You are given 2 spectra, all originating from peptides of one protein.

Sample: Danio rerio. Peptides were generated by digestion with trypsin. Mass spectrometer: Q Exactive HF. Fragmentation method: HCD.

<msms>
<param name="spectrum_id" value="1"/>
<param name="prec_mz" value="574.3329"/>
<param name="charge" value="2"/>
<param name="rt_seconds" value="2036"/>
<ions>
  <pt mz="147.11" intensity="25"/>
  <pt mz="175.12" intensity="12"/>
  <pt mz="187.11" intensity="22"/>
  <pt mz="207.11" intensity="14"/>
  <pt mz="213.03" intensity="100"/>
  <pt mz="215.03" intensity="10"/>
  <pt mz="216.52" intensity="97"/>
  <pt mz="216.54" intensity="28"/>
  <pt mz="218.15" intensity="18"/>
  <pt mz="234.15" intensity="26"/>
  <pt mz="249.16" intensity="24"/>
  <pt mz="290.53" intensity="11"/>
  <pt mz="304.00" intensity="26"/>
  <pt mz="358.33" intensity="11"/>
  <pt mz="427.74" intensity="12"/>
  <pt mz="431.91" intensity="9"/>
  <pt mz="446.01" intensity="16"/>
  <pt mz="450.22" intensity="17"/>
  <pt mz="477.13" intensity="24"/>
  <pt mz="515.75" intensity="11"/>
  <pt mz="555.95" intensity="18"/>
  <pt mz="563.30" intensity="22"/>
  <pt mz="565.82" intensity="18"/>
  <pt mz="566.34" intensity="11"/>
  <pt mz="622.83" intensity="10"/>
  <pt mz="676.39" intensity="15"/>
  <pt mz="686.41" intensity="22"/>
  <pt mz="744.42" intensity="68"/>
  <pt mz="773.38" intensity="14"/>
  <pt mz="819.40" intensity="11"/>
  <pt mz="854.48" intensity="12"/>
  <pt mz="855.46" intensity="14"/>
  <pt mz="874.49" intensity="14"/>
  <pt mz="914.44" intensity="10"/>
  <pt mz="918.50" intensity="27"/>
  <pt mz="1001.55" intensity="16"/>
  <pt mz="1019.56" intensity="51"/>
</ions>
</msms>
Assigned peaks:
147.11 y1 +K
234.15 y2 +S
450.22 y4 +SE
563.30 y5 +L
676.39 y6 +I
918.50 y8 +EL
1019.56 y9 +T
1001.55 b9
565.82 prec-NH3++
Peptide: KTELILSESK
Estimated probability: 99%

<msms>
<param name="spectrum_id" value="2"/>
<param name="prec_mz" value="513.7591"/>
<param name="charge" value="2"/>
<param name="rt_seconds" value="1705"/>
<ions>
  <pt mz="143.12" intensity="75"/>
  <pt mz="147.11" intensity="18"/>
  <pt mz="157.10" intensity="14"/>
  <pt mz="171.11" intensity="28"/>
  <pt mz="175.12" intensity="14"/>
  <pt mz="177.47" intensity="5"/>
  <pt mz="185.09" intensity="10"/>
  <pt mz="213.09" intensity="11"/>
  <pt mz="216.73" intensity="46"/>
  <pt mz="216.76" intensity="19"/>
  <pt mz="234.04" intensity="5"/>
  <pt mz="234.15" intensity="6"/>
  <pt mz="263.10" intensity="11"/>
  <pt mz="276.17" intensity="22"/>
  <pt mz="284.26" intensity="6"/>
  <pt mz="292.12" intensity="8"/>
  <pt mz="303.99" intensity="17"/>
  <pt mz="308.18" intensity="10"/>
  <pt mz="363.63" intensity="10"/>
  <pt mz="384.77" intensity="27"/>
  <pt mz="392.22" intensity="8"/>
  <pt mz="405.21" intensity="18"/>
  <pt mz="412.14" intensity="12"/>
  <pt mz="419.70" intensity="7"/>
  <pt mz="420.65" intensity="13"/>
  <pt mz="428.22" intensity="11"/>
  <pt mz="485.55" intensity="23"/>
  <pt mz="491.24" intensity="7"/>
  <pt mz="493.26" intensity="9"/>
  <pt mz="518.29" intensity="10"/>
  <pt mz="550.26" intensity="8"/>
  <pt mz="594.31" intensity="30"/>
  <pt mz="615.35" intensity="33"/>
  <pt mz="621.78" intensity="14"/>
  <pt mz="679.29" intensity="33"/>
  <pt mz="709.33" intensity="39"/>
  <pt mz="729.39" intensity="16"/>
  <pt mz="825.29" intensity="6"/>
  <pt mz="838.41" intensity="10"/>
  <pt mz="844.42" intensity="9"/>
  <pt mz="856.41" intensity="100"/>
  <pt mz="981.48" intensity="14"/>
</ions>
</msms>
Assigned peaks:
147.11 y1 +K
234.15 y2 +S
392.22 y4 +SA
493.26 y5 +T
594.31 y6 +T
709.33 y7 +D
856.41 y8 +F
171.11 b2 +AV
419.70 y8-H2O++
143.12 a2
263.10 int(FD)
Peptide: AVFDTTSASK
Estimated probability: 99%
Likely interfering peptide: SPDC[Carbamidomethyl]THDNPLETR (3+), giving y1 175.12, b2 185.09, y2 276.17, y3 405.21, y4 518.29, y5 615.35, y6 729.39, y7 844.42, y8 981.48

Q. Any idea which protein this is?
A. Uncharacterized protein map1ab isoform X1 (map1ab, A0AC58IY35).